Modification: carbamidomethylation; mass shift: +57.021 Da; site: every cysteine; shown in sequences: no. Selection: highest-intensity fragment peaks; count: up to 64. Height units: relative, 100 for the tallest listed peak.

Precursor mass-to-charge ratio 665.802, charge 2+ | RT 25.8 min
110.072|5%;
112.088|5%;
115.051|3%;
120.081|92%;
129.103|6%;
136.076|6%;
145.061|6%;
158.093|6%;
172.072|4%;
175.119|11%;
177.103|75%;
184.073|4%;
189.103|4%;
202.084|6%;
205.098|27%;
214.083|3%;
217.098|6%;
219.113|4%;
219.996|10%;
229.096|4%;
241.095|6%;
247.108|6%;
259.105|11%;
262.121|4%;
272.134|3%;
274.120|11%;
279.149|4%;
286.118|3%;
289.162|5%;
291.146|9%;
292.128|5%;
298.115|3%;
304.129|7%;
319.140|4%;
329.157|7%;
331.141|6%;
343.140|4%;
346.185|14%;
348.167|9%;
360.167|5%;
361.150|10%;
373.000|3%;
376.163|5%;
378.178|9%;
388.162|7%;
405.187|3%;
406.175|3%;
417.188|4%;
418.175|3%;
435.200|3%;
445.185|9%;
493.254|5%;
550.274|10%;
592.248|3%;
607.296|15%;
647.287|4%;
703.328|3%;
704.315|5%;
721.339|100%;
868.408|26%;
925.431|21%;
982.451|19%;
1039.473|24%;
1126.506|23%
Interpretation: GFSGGGFGGGGFGGGR [very high]
Bond coverage: 12 of 15; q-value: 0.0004; Neutral mass: 1329.589 Da; Termini: one end was not made by the enzyme; Stretches of unproven order: G1-F2
Peak labels: 721.339 y9, 120.081 imm F, 177.103 a2, 205.098 b2, 868.408 y10, 1039.473 y13, 1126.506 y14, 925.431 y11, 982.451 y12, 607.296 y7, 346.185 y4, 274.120 b3-H2O, 259.105 internal-SGGG, 175.119 y1, 550.274 y6, 378.178 a5, 445.185 b6-H2O, 329.157 y4-NH3, 388.162 b5-H2O, 145.061 internal-SG, 202.084 internal-SGG, 158.093 y1-NH3, 331.141 b4-H2O, 292.128 b3, 493.254 y5, 704.315 y9-NH3, 112.088 imm R-NH3, 289.162 y3, 229.096 internal-GGGG, 262.121 internal-GGF, 319.140 internal-GGGF, 172.072 internal-GGG, 184.073 internal-SGG-H2O, 647.287 y8-NH3, 115.051 internal-GG, 592.248 b7-H2O, 406.175 b5, 272.134 y3-NH3

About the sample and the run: Sample organism: Plasmodium falciparum 3D7. Recorded for this sample: treatment: Myc-Trap immunoprecipitation; extract: anti-Myc immunoprecipitate eluate. Digestion enzyme: trypsin. The fragmentation method was HCD, and the measurements were made on Q Exactive HF.